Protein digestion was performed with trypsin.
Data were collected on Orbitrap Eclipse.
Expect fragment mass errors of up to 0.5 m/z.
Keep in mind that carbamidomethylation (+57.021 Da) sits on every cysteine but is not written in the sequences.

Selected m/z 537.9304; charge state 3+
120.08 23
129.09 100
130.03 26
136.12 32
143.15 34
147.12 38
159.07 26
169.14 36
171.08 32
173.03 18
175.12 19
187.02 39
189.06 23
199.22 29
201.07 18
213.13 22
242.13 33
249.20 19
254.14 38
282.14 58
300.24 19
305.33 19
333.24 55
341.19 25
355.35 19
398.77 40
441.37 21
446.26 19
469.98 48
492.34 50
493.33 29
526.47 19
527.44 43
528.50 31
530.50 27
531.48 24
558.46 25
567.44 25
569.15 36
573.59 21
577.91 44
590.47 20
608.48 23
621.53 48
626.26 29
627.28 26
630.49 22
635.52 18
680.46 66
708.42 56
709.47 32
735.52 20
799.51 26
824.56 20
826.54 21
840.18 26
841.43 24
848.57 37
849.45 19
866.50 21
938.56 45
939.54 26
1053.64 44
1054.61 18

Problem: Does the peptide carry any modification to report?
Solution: No, none.

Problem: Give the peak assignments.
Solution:
y1: 147.12
y2: 333.24
y3: 446.26
y5: 680.46
y7: 824.56
y8^2: 441.37
y9: 938.56
y9^2: 469.98
y10: 1053.64
y10^2: 527.44
y11^2: 577.91
y12^2: 621.53
b2: 187.02
b3: 300.24
y1-H2O: 129.09
b2-H2O: 169.14
W immonium: 159.07
y9 isotope: 939.54
y10 isotope: 1054.61

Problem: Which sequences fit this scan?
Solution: EGLASTDGGGSPHLWK [secure]

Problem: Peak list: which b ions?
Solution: b2 and b3.

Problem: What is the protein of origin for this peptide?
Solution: Uncharacterized protein (TGME49_202220, S8F387), residues 212 to 227.

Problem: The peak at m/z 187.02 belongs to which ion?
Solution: m/z 187.02, ion b2, the first 2 residues (EG), charge 1+.

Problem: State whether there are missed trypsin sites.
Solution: No, none.